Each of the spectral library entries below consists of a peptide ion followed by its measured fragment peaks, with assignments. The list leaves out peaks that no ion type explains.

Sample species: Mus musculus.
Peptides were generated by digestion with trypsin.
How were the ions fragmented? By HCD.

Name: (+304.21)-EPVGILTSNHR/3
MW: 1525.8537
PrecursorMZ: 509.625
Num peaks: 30
175.119 11 y1
187.144 3 LT-CO internal
215.139 3 LT internal
257.130 3 y4++
305.215 2 tag ion
307.654 9 y5++
312.178 4 y2
355.191 2 y6-H2O++
364.196 10 y6++
426.221 5 y3
434.257 52 b1
449.249 3 y8++
513.253 26 y4
531.311 17 b2
596.290 3 y5-H2O
597.273 4 y5-NH3
602.384 5 a3
614.301 75 y5
630.379 17 b3
687.400 100 b4
709.374 6 y6-H2O
710.358 3 y6-NH3
727.385 60 y6
772.490 7 a5
800.485 39 b5
840.469 5 y7
879.480 3 y8-H2O
880.468 2 y8-NH3
897.491 30 y8
913.569 3 b6
ID confidence: very strong, 99%

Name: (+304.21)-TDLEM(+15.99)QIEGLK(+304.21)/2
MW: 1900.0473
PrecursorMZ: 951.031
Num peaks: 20
305.214 9 tag ion
451.320 32 y1
521.289 19 b2
564.403 10 y2
621.425 20 y3
634.374 7 b3
750.467 19 y4
763.415 18 b4
863.555 9 y5
919.032 100 p-CH4SO++
942.025 9 p-H2O++
974.513 12 b6-CH4SO
1038.505 8 b6
1074.649 8 y7-CH4SO
1087.596 10 b7-CH4SO
1216.636 10 b8-CH4SO
1280.638 9 b8
1316.777 8 y9-CH4SO
1337.658 8 b9
1450.744 9 b10
ID confidence: very strong, 99%